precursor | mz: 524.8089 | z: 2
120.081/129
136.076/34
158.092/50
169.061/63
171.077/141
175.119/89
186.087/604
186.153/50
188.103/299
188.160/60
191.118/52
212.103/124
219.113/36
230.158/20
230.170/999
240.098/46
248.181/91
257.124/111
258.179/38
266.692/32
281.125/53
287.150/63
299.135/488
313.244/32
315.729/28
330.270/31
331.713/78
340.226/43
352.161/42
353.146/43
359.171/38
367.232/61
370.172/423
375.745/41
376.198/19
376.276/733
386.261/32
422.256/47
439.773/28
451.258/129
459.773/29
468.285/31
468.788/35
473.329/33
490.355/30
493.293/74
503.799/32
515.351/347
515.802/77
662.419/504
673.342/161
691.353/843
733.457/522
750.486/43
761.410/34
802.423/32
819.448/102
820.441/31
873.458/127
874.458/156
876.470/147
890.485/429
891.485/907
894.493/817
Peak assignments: 120.08 -> imm. F, 171.08 -> b2, 230.17 -> tag ion, 257.12 -> internal GQA, 281.13 -> b3-H2O, 299.14 -> b3, 352.16 -> b4-H2O, 353.15 -> b4-NH3, 367.23 -> y4-NH3²⁺, 370.17 -> b4, 375.75 -> y4²⁺, 376.28 -> y1, 439.77 -> y5²⁺, 459.77 -> y6-NH3²⁺, 468.29 -> y6²⁺, 468.79 -> y6²⁺+i, 515.35 -> y2-NH3, 515.80 -> precursor-H2O²⁺, 662.42 -> y3-NH3, 673.34 -> b6, 733.46 -> y4-NH3, 750.49 -> y4
Peptide candidates: {"(+42.01)-AGQAFRK(+229.16)": "secure, 99%"}
Modifications: acetylation on the N-terminus and a TMT 6/10/11-plex tag on K7
Precursor error: +0.4 ppm
Source protein: 10 kDa heat shock protein, mitochondrial (HSPE1, P61604)
Position in protein: 2-8
Organism: Homo sapiens
Precursor neutral mass: 1047.603 Da

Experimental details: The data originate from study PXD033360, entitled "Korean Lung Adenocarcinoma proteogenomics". The analysed material came from Homo sapiens. The sample: material: lung tissue; clinical group: never-smoker lung adenocarcinoma without EGFR or ALK alteration; extract: tryptic peptides, high-pH reversed-phase fraction, global proteome; fraction: 14. Protease: trypsin. Which instrument and fragmentation? Q Exactive and HCD.